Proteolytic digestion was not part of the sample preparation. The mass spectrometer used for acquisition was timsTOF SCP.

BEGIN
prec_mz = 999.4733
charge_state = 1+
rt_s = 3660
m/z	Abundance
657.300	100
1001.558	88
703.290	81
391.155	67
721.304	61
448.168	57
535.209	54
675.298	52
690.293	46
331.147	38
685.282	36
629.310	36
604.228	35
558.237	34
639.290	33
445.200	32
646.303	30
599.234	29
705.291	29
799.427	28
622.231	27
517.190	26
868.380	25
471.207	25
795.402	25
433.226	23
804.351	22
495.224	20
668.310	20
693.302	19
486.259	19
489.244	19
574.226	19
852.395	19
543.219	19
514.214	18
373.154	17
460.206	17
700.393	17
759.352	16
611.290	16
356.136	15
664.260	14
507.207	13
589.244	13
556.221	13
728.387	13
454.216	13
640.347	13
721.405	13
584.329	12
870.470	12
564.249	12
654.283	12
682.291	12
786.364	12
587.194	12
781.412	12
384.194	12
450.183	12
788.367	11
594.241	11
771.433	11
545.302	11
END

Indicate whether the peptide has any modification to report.
Yes, record oxidation on M2.

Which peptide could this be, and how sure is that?
GM(+15.99)WGSSVFL
Chance of being right: 98%
Alternatives: none close

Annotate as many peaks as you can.
  657.30 b_7-64
  703.29 b_7-18
  391.16 b_3
  721.30 b_7
  448.17 b_4
  535.21 b_5
  331.15 WGS internal
  604.23 b_6-18
  558.24 b_6-64
  622.23 b_6
  517.19 b_5-18
  868.38 b_8
  471.21 b_5-64
  795.40 y_7
  693.30 a_7
  507.21 a_5
  594.24 a_6

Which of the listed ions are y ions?
y7.

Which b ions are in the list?
b3, b4, b5, b6, b7 and b8.

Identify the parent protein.
DENN domain-containing protein 4C (DENND4C, Q5VZ89), residues 185 to 193.